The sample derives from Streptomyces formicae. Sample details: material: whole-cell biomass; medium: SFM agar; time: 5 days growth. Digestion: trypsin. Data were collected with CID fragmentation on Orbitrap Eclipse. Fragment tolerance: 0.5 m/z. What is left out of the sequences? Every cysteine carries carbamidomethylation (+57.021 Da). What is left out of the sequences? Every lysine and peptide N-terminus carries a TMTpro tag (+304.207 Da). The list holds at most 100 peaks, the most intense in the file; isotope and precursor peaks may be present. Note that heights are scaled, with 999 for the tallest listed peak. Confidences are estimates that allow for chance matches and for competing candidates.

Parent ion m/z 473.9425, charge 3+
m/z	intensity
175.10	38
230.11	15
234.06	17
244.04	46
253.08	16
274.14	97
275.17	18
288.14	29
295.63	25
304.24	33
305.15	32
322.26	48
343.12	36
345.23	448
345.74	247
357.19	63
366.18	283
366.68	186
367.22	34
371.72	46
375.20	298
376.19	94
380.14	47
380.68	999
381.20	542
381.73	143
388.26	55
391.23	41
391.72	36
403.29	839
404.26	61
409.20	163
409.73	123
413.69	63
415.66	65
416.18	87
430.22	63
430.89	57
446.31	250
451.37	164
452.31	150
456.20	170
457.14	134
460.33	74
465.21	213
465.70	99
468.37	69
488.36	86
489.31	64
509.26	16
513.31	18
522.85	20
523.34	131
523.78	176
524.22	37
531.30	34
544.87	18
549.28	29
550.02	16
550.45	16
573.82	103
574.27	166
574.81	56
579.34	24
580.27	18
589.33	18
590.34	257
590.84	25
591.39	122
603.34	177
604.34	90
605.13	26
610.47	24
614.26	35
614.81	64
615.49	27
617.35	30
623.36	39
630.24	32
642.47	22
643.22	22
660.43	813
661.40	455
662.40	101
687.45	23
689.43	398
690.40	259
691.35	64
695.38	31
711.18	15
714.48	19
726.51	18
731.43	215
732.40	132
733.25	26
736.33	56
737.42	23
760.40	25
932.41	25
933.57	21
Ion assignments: 175.10 y1 +R; 274.14 y2 +V; 375.20 y3 +T; 488.36 y4 +L; 603.34 y5 +D; 660.43 y6 +G; 731.43 y7 +A; 366.18 y7^2; 590.34 b3 +VGE; 689.43 b4 +V; 345.23 b4^2; 760.40 b5 +A; 380.68 b5^2; 409.20 b6^2 +G; 932.41 b7 +D; 523.78 b8^2 +L; 573.82 b9^2 +T; 623.36 b10^2 +V; 376.19 y3 M+1; 604.34 y5 M+1; 661.40 y6 M+1; 732.40 y7 M+1
Proposed peptides:
1) VGEVAGDLTVR - high, 99%
PTMs: only the fixed ones | Calculated mass: 1418.8054 Da | Error: +0.2 ppm | Backbone bonds with an ion: 8 of 10 | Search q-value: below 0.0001 | Species: Streptomyces formicae | Observed mass: 1418.806 Da